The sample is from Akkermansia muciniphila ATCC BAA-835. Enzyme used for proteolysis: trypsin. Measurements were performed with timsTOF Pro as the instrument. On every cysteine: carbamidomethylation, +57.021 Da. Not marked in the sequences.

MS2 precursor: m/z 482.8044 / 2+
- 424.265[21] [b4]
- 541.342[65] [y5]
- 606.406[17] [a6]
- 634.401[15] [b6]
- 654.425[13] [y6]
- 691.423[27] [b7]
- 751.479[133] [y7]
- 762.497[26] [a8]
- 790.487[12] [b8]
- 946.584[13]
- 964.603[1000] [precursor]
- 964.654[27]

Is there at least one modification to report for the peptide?
None.

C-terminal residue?
Arginine, symbol R.

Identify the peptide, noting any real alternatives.
GRPLPLGVR - very high

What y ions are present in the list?
y5, y6 and y7.

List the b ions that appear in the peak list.
b4, b6, b7 and b8.

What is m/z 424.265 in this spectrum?
Ion: b4. m/z: 424.265. Corresponds to the first 4 residues (GRPL), charge 1+.